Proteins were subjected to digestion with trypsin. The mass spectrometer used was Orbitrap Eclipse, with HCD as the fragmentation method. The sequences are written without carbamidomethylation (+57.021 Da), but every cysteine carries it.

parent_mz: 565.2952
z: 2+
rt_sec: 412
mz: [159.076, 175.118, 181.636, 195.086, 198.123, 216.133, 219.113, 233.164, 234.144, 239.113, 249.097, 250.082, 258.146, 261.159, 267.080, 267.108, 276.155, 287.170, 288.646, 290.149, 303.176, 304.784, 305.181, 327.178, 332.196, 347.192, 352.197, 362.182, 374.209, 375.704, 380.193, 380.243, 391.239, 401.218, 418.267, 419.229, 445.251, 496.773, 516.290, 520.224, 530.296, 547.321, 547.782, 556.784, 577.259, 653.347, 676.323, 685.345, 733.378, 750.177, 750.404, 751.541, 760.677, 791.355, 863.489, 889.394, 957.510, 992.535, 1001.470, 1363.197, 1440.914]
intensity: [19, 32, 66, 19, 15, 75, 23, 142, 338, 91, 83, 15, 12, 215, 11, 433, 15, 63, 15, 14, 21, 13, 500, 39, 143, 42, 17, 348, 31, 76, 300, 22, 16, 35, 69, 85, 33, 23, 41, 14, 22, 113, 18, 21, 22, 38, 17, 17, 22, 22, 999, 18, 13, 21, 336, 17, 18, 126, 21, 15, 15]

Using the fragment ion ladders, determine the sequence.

The precursor ion (m/z 565.2952, charge 2+) has a neutral mass of 1128.576 Da.

y series from the C-terminal end, starting value H2O + H+ (19.018):
y1 175.118: +156.100 = R
y2 303.176: +128.058 = Q
y3 374.209: +71.033 = A
y4 445.251: +71.042 = A
y5 516.290: +71.039 = A
y6 653.347: +137.057 = H
y7 750.404: +97.057 = P
y8 863.489: +113.085 = L/I
y9 992.535: +129.046 = E
End of the y ladder to MH+: 137.05 = H

Stepping through the b ions from the N-terminus, beginning from a proton (1.007):
b2 267.108: +266.101 = possibly E + H
b3 380.193: +113.085 = L/I
b? 685.345: +305.152 = an unresolved gap

Answer: the peptide is HEIPHAAAQR, with calculated mass 1128.579 Da. Telling L from I takes more than these masses.

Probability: 0.99
Fragment matches: 175.118 y1; 239.113 a2; 249.097 b2-H2O; 267.108 b2; 303.176 y2; 327.178 y6^2; 352.197 a3; 362.182 b3-H2O; 374.209 y3; 375.704 y7^2; 380.193 b3; 445.251 y4; 496.773 y9^2; 516.290 y5; 556.784 p-NH3^2; 653.347 y6; 685.345 b6; 733.378 y7-NH3; 750.404 y7; 863.489 y8; 992.535 y9